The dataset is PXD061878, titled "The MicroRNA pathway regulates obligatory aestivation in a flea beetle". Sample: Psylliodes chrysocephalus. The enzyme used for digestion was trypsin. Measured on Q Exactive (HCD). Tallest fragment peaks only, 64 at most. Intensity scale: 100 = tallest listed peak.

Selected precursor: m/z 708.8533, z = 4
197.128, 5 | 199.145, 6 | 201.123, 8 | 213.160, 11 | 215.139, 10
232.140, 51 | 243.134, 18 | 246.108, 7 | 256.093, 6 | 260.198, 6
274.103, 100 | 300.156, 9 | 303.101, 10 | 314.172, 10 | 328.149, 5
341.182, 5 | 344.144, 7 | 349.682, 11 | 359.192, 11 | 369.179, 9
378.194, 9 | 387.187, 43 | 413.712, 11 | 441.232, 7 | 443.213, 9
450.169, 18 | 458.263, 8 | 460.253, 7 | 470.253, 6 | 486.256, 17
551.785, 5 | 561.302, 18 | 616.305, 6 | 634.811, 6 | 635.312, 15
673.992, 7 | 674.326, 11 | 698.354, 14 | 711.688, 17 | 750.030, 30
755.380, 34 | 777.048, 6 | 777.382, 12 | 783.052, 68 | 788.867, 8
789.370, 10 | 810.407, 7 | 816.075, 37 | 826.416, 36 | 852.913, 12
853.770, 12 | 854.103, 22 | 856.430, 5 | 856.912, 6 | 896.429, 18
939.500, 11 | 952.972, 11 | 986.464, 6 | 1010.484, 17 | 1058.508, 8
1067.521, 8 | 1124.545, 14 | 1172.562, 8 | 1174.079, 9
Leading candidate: SGELVVDIDLSKETDEYLAGHTIDGR - 0.99
Elemental formula: C121H194N32O46; Monoisotopic mass: 2831.3825 Da; Precursor mass error: +0.6 ppm; Intensity explained: 87%; Observed mass: 2831.384 Da; Stretches of unproven order: S1-E3, E13-D15, I23-D24, G25-R26
Interpreted peaks:
int(TI-H2O) 197.128
int(VV) 199.145
int(LS) 201.123
int(LV) 213.160
int(TI) 215.139
y(2) 232.140
int(EL) 243.134
a(3) 246.108
b(3)-H2O 256.093
b(3) 274.103
int(GEL) 300.156
int(VVD) 314.172
int(DID) 344.144
y(6) 2+ 349.682
a(4) 359.192
b(4)-H2O 369.179
y(7) 2+ 378.194
b(4) 387.187
y(8) 2+ 413.712
int(VDID) 443.213
a(5) 458.263
y(4) 460.253
y(9) 2+ 470.253
b(5) 486.256
y(10) 2+ 551.785
y(5) 561.302
y(11) 2+ 616.305
y(18) 3+ 673.992
y(18) 3+ 13C 674.326
y(6) 698.354
y(19) 3+ 711.688
y(20) 3+ 750.030
y(7) 755.380
y(21) 3+ 783.052
y(14) 2+ 788.867
y(14) 2+ 13C 789.370
y(22) 3+ 816.075
y(8) 826.416
y(15) 2+ 852.913
y(23) 3+ 853.770
y(23) 3+ 13C 854.103
b(16)-H2O 2+ 856.912
y(16) 2+ 896.429
y(9) 939.500
y(17) 2+ 952.972
y(18) 2+ 1010.484
y(19)-NH3 2+ 1058.508
y(20) 2+ 1124.545
y(21) 2+ 1174.079